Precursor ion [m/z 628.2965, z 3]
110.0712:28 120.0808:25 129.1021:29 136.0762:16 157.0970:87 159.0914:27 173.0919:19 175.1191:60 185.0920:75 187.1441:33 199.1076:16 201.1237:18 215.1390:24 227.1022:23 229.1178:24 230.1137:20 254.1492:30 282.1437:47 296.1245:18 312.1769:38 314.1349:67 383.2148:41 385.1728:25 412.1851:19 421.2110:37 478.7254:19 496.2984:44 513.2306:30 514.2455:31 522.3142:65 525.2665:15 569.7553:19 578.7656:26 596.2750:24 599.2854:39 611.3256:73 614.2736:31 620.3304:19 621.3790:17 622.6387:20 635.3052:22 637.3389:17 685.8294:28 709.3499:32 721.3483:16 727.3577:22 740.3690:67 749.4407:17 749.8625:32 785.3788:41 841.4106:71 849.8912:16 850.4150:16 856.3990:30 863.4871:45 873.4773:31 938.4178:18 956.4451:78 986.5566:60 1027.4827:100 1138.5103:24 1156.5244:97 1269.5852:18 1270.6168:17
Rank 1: SPEAGATIEADTEDLAHR - good
Modified residues: none | Chemical formula: C77H123N23O32 | Error: -1.5 ppm | Observed mass: 1881.868 Da | Order not shown by the fragments: none
Labelled peaks:
110.0712 28 imm(H)
120.0808 25 unknown
129.1021 29 unknown
136.0762 16 unknown
157.0970 87 a2
159.0914 27 unknown
173.0919 19 AT internal
175.1191 60 y1
185.0920 75 b2
187.1441 33 TI-CO internal
199.1076 16 PE-CO internal
201.1237 18 DL-CO internal
215.1390 24 TI internal
227.1022 23 PE internal
229.1178 24 DL internal
230.1137 20 GAT internal
254.1492 30 unknown
282.1437 47 unknown
296.1245 18 b3-H2O
312.1769 38 y2
314.1349 67 b3
383.2148 41 y3
385.1728 25 b4
412.1851 19 unknown
421.2110 37 y7(2+)
478.7254 19 y8(2+)
496.2984 44 y4
513.2306 30 b6
514.2455 31 y9(2+)
522.3142 65 unknown
525.2665 15 unknown
569.7553 19 y10-H2O(2+)
578.7656 26 y10(2+)
596.2750 24 unknown
599.2854 39 y17(3+)
611.3256 73 y5
614.2736 31 b7
620.3304 19 unknown
621.3790 17 unknown
622.6387 20 unknown
635.3052 22 y11(2+)
637.3389 17 unknown
685.8294 28 y12(2+)
709.3499 32 b8-H2O
721.3483 16 y13(2+)
727.3577 22 b8
740.3690 67 y6
749.4407 17 unknown
749.8625 32 y14(2+)
785.3788 41 y15(2+)
841.4106 71 y7
849.8912 16 y16(2+)
850.4150 16 unknown
856.3990 30 b9
863.4871 45 unknown
873.4773 31 unknown
938.4178 18 unknown
956.4451 78 y8
986.5566 60 unknown
1027.4827 100 y9
1138.5103 24 y10-H2O
1156.5244 97 y10
1269.5852 18 unknown
1270.6168 17 unknown

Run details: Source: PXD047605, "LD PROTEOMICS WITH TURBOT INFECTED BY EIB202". Taxonomy: Scophthalmus maximus. Turbot were injected intraperitoneally with PBS, live Edwardsiella piscicida EIB202, or inactivated EIB202 to test how immune stimulation changes the liver lipid droplet proteome. Liver lipid droplets were isolated 48 hours after injection and analysed by label-free quantitative proteomics. Sample conditions: material: liver lipid droplets; time: 48 hours post-injection; treatment: PBS injection (control). The proteins underwent trypsin digestion. MS2 spectra: HCD, acquired on Q Exactive HF.